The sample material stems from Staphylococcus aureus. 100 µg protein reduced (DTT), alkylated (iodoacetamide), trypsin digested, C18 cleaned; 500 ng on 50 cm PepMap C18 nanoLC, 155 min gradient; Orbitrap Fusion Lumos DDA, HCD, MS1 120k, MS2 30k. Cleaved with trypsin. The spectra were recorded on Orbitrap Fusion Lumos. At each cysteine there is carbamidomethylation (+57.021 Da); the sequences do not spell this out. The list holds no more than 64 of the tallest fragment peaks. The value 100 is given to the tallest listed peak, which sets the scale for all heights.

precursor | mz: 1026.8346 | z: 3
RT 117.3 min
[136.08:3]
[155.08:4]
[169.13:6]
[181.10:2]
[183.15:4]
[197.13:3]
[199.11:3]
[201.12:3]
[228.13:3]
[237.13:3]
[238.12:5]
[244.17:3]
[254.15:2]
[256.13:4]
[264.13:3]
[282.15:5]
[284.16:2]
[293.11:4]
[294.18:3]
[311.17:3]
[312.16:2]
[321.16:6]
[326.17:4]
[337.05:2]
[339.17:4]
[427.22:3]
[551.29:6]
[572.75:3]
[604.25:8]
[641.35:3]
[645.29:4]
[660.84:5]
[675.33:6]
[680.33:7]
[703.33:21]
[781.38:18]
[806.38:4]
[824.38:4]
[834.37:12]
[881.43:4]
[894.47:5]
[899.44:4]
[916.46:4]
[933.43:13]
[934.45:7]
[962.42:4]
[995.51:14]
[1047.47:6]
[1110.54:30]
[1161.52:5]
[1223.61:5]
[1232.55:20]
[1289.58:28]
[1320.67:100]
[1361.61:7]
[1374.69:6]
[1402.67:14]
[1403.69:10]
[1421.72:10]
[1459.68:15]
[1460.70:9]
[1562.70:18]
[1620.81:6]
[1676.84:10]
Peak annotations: 1320.67 [y11] | 1110.54 [y9] | 1289.58 [b12] | 703.33 [b6] | 1232.55 [b11] | 781.38 [y6] | 1459.68 [b14] | 995.51 [y8] | 1402.67 [b13] | 933.43 [b8] | 834.37 [b7] | 1403.69 [y12-H2O] | 1421.72 [y12] | 1676.84 [y15] | 604.25 [b5] | 680.33 [y5] | 675.33 [a6] | 551.29 [y4] | 1047.47 [b9] | 894.47 [y7] | 1223.61 [y10] | 238.12 [internal GPT-H2O] | 660.84 [y11^2] | 1161.52 [b10] | 645.29 [b12^2] | 155.08 [internal GP] | 256.13 [internal GPT] | 326.17 [internal PID] | 294.18 [y2] | 427.22 [internal TPID] | 641.35 [internal PIDTIT] | 572.75 [b10-NH3^2] | 237.13 [internal HV] | 228.13 [internal GLG] | 199.11 [internal PT] | 181.10 [internal PT-H2O]
Candidate: FGDFHVMVNNAGLGPTTPIDTITEEQFK (almost certain, 99%)
Modified residues: none
Elemental formula: C138H208N34O44S
Mass error: +0.5 ppm
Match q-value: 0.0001
Precursor neutral mass: 3077.482 Da
Specificity: one end was not made by the enzyme
Stretches of unproven order: F1-H5, P15-T16, E25-Q26, F27-K28